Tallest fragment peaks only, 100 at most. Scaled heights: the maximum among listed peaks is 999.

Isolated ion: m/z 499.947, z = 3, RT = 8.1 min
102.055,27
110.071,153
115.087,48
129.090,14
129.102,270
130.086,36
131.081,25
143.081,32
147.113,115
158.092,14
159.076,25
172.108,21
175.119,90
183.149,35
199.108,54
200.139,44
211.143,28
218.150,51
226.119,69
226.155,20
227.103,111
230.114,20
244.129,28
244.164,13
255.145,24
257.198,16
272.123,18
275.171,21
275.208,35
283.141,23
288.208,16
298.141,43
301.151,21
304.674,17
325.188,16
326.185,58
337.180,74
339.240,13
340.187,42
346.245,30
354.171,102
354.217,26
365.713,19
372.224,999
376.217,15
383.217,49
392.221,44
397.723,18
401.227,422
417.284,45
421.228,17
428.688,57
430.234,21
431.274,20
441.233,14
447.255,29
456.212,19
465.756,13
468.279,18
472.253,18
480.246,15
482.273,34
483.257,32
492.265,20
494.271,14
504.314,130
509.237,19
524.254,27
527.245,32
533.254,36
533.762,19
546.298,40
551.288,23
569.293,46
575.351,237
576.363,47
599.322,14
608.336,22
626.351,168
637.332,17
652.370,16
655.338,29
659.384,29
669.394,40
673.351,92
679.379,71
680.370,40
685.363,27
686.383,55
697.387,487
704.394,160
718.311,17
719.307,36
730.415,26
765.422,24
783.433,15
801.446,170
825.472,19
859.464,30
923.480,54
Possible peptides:
1. KPLETGAPEASAAKK: confident, 99%
Modified residues: none
Elemental formula: C65H112N18O22
Matched intensity: 56%
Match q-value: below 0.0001
Source protein: Uncharacterized protein (Amuc_1129, B2UR70)
Residues: 4-18
Observed mass: 1496.819 Da
Annotated peaks:
b7	697.387
y8^2	401.227
y1-H2O	129.102
y6	575.351
y8	801.446
b6	626.351
y7	704.394
y5	504.314
y1	147.113
PE internal	227.103
b7-H2O	679.379
GAP internal	226.119
y7-H2O	686.383
PE-CO internal	199.108
b9	923.480
AA-CO internal	115.087
PLETGA internal	569.293
y4	417.284
AK internal	200.139
y8-H2O^2	392.221
APE internal	298.141
PLE internal	340.187
a7	669.394
y1-NH3	130.086
y2	275.208
PL-CO internal	183.149
PEASAA internal	527.245
AA internal	143.081
y3	346.245
PL internal	211.143
y14^2	685.363
immonium E	102.055
TG-CO internal	131.081
TG internal	159.076
b6-H2O	608.336
ASAA internal	301.151
b2	226.155
TGA internal	230.114
PEASA internal	456.212
b8^2	397.723
b4	468.279
b6-H2O^2	304.674
y2-H2O	257.198
y8-H2O	783.433
PLET internal	441.233
parent-NH3^3	494.271
b3	339.240

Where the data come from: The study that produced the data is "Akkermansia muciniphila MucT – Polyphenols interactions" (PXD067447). Sample source (organism): Akkermansia muciniphila ATCC BAA-835. Sample details: strain: MucT (ATCC BAA-835); material: cells; medium: basal medium; treatment: vehicle control; time: 21 h. The peptides result from digestion with trypsin. How were the spectra acquired? On Orbitrap Exploris 480, using HCD.